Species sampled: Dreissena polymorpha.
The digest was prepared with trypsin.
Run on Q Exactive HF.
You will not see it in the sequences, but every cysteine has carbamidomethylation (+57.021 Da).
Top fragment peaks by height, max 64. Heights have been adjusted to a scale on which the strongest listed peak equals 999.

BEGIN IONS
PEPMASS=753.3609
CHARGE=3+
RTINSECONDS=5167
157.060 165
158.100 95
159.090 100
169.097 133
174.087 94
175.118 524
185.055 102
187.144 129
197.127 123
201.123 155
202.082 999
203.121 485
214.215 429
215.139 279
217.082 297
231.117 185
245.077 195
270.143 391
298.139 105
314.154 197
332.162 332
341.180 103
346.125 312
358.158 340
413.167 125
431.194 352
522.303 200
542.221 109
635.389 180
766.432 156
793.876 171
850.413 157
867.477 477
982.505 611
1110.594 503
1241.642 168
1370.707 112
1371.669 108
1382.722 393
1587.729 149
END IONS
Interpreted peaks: 175.118 = y1 +R; 522.303 = y4 +AYL; 635.389 = y5 +L; 766.432 = y6 +M; 867.477 = y7 +T; 982.505 = y8 +D; 1110.594 = y9 +K; 1241.642 = y10 +M; 793.876 = y13 2+ +SEE; 850.413 = y14 2+ +I; 202.082 = b2 +SN; 185.055 = b2-NH3; 298.139 = b3-NH3; 413.167 = b4-NH3; 174.087 = a2; 201.123 = int. IS; 217.082 = int. SE; 245.077 = int. DE; 346.125 = int. SEE; 358.158 = int. LDE
Interpretation: SNLDEISEEMKDTMLAYLR
Posterior probability: 99%
Other candidates: none close
PTMs: none; Theoretical neutral mass: 2257.0606 Da; Explained intensity: 57%; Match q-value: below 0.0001; Source protein: SH3 domain-containing protein (DPMN_134308, A0A9D4JES6)